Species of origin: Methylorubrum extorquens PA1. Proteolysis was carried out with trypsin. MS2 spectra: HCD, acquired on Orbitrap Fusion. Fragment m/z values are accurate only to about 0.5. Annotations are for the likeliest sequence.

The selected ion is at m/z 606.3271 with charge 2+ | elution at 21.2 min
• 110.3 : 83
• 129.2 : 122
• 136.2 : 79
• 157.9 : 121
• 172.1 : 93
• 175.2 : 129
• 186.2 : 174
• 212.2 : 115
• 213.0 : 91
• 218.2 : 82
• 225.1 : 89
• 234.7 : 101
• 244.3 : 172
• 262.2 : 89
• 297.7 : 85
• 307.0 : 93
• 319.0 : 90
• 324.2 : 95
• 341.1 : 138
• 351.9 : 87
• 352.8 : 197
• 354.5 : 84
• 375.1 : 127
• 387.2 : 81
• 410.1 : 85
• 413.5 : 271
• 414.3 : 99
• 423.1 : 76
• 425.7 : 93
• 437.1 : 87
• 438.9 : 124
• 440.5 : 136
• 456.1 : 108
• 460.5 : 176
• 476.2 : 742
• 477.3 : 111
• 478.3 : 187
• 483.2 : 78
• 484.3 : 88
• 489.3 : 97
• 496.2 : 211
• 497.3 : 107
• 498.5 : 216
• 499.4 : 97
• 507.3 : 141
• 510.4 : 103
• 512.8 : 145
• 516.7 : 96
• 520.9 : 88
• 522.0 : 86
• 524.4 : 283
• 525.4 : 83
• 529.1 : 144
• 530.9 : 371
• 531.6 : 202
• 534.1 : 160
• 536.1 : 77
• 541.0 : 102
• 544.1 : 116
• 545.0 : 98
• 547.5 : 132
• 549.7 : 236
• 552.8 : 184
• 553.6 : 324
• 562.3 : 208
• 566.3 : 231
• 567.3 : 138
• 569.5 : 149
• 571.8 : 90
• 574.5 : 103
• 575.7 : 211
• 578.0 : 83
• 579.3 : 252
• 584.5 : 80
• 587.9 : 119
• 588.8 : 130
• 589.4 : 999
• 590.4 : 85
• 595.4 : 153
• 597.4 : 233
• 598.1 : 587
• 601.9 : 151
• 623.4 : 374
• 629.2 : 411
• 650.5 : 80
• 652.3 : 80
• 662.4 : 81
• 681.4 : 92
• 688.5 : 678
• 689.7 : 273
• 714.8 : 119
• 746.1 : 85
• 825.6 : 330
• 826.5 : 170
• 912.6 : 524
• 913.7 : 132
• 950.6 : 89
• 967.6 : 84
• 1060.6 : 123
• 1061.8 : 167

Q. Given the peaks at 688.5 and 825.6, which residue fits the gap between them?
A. The residue matching the gap of 137.1 is histidine (H), residue mass 137.1.

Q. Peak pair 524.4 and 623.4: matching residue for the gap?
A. Taking the difference yields 99.0, in agreement with valine (V), residue mass 99.1.

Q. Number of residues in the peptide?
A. Number of residues: 12.

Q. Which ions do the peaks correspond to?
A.
* 175.2 = y1
* 262.2 = y2
* 476.2 = y4
* 589.4 = y5
* 688.5 = y6
* 825.6 = y7
* 413.5 = y7++
* 912.6 = y8
* 520.9 = y9++
* 578.0 = y11++
* 172.1 = b3
* 387.2 = b5
* 524.4 = b6
* 623.4 = b7
* 950.6 = b10
* 507.3 = b6-NH3
* 597.4 = precursor-H2O++
* 477.3 = y4 isotope
* 525.4 = b6 isotope
* 590.4 = y5 isotope
* 689.7 = y6 isotope
* 826.5 = y7 isotope
* 913.7 = y8 isotope

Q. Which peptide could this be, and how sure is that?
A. GGGQSHVITLSR (99%)